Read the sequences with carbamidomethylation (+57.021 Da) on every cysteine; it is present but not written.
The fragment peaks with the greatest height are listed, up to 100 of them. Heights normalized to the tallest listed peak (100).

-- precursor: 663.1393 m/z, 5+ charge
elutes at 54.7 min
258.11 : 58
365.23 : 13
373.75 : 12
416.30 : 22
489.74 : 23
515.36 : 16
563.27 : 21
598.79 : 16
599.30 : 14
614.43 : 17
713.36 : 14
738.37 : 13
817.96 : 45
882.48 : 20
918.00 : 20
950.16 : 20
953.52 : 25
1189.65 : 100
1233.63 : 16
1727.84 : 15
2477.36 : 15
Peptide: STSSTPSAKPMAEMAAEFGLKPAEYDVVLKR [highly likely]
PTMs: none
Molecular formula: C145H235N37O47S2
Theoretical neutral mass: 3310.6577 Da
Precursor error: +0.7 ppm
Share of listed intensity explained: 69%
Bonds covered: 10 of 30
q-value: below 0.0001
Protein's organism: Caulobacter vibrioides
Precursor neutral mass: 3310.660 Da
Residues whose order the peaks leave open: S1-T5, P6-M14, F18-K21, P22-Y25, L29-R31
Assigned peaks: 416.30 (y3), 515.36 (y4), 614.43 (y5), 365.23 (y6++), 1189.65 (y10), 817.96 (y14++), 882.48 (y15++), 918.00 (y16++), 953.52 (y17++), 950.16 (y26+++), 258.11 (b3-H2O)

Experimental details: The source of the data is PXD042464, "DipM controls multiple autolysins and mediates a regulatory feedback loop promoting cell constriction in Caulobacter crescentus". Sample species: Caulobacter vibrioides. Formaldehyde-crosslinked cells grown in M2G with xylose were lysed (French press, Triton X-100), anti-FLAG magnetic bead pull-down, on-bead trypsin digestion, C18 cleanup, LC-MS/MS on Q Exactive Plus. Sample details: strain: NA1000 derivative; material: cells; extract: anti-FLAG co-immunoprecipitation after formaldehyde crosslinking. enzyme=trypsin. Fragment spectra were generated by HCD and measured on Q Exactive Plus.